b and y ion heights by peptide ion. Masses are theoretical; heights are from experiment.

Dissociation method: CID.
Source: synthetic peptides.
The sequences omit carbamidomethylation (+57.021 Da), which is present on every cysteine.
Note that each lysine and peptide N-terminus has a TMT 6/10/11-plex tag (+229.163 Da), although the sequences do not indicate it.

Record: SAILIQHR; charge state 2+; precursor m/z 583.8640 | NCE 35
peak_mz: 175.119 intensity: 26 ion: y1 / peak_mz: 277.164 intensity: 3 ion: y4++ / peak_mz: 312.178 intensity: 10 ion: y2 / peak_mz: 317.202 intensity: 21 ion: b1 / peak_mz: 388.239 intensity: 38 ion: b2 / peak_mz: 390.248 intensity: 1 ion: y6++
peak_mz: 440.236 intensity: 14 ion: y3 / peak_mz: 496.808 intensity: 15 ion: b7++ / peak_mz: 501.323 intensity: 54 ion: b3 / peak_mz: 553.320 intensity: 72 ion: y4 / peak_mz: 614.407 intensity: 80 ion: b4 / peak_mz: 666.405 intensity: 38 ion: y5
peak_mz: 727.492 intensity: 63 ion: b5 / peak_mz: 779.489 intensity: 29 ion: y6 / peak_mz: 850.526 intensity: 34 ion: y7 / peak_mz: 855.550 intensity: 100 ion: b6 / peak_mz: 992.609 intensity: 36 ion: b7

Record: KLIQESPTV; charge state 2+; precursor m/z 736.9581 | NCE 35
peak_mz: 219.134 intensity: 2 ion: y2 / peak_mz: 316.187 intensity: 15 ion: y3 / peak_mz: 403.219 intensity: 5 ion: y4 / peak_mz: 471.331 intensity: 19 ion: b4++ / peak_mz: 535.852 intensity: 60 ion: b5++ / peak_mz: 579.368 intensity: 100 ion: b6++
peak_mz: 587.428 intensity: 5 ion: b1 / peak_mz: 627.895 intensity: 10 ion: b7++ / peak_mz: 660.320 intensity: 3 ion: y6 / peak_mz: 678.419 intensity: 48 ion: b8++ / peak_mz: 700.512 intensity: 7 ion: b2 / peak_mz: 813.596 intensity: 14 ion: b3
peak_mz: 941.655 intensity: 11 ion: b4 / peak_mz: 1070.697 intensity: 19 ion: b5 / peak_mz: 1157.729 intensity: 38 ion: b6

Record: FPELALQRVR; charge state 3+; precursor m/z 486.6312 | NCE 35
peak_mz: 175.119 intensity: 10 ion: y1 / peak_mz: 274.187 intensity: 3 ion: y2 / peak_mz: 279.677 intensity: 1 ion: y4++ / peak_mz: 336.219 intensity: 5 ion: y5++ / peak_mz: 371.738 intensity: 5 ion: y6++ / peak_mz: 377.239 intensity: 12 ion: b1
peak_mz: 428.280 intensity: 100 ion: y7++ / peak_mz: 430.288 intensity: 4 ion: y3 / peak_mz: 474.291 intensity: 2 ion: b2 / peak_mz: 541.327 intensity: 37 ion: y9++ / peak_mz: 558.347 intensity: 8 ion: y4 / peak_mz: 592.853 intensity: 31 ion: b8++
peak_mz: 603.334 intensity: 49 ion: b3 / peak_mz: 642.387 intensity: 19 ion: b9++ / peak_mz: 671.431 intensity: 3 ion: y5 / peak_mz: 716.418 intensity: 15 ion: b4 / peak_mz: 742.468 intensity: 1 ion: y6 / peak_mz: 787.455 intensity: 14 ion: b5
peak_mz: 900.539 intensity: 2 ion: b6

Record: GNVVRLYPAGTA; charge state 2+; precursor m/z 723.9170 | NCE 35
peak_mz: 248.124 intensity: 2 ion: y3 / peak_mz: 287.192 intensity: 5 ion: b1 / peak_mz: 401.235 intensity: 18 ion: b2 / peak_mz: 416.214 intensity: 50 ion: y5 / peak_mz: 434.782 intensity: 13 ion: b6++ / peak_mz: 474.269 intensity: 5 ion: y9++
peak_mz: 500.303 intensity: 35 ion: b3 / peak_mz: 516.314 intensity: 59 ion: b7++ / peak_mz: 523.803 intensity: 1 ion: y10++ / peak_mz: 564.840 intensity: 41 ion: b8++ / peak_mz: 579.277 intensity: 23 ion: y6 / peak_mz: 599.371 intensity: 28 ion: b4
peak_mz: 600.359 intensity: 53 ion: b9++ / peak_mz: 628.869 intensity: 89 ion: b10++ / peak_mz: 679.393 intensity: 100 ion: b11++ / peak_mz: 692.361 intensity: 16 ion: y7 / peak_mz: 755.473 intensity: 19 ion: b5 / peak_mz: 848.462 intensity: 15 ion: y8
peak_mz: 868.557 intensity: 17 ion: b6 / peak_mz: 947.531 intensity: 27 ion: y9 / peak_mz: 1031.620 intensity: 81 ion: b7 / peak_mz: 1046.599 intensity: 14 ion: y10 / peak_mz: 1160.642 intensity: 12 ion: y11 / peak_mz: 1199.710 intensity: 11 ion: b9
peak_mz: 1256.731 intensity: 10 ion: b10

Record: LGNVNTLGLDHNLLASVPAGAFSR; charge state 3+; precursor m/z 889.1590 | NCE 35
peak_mz: 343.254 intensity: 2 ion: b1 / peak_mz: 538.298 intensity: 6 ion: y11++ / peak_mz: 828.478 intensity: 10 ion: b6 / peak_mz: 862.958 intensity: 6 ion: y17++ / peak_mz: 891.468 intensity: 22 ion: y9 / peak_mz: 931.520 intensity: 14 ion: b16++
peak_mz: 941.562 intensity: 18 ion: b7 / peak_mz: 962.505 intensity: 100 ion: y10 / peak_mz: 981.055 intensity: 8 ion: b17++ / peak_mz: 998.583 intensity: 12 ion: b8 / peak_mz: 1065.099 intensity: 4 ion: b19++ / peak_mz: 1075.589 intensity: 71 ion: y11
peak_mz: 1076.579 intensity: 31 ion: y21++ / peak_mz: 1111.667 intensity: 18 ion: b9 / peak_mz: 1129.129 intensity: 6 ion: b21++ / peak_mz: 1162.111 intensity: 2 ion: y23++ / peak_mz: 1188.674 intensity: 31 ion: y12 / peak_mz: 1202.663 intensity: 2 ion: b22++
peak_mz: 1226.694 intensity: 43 ion: b10 / peak_mz: 1246.179 intensity: 6 ion: b23++ / peak_mz: 1302.716 intensity: 24 ion: y13 / peak_mz: 1363.753 intensity: 4 ion: b11 / peak_mz: 1439.775 intensity: 4 ion: y14 / peak_mz: 1554.802 intensity: 2 ion: y15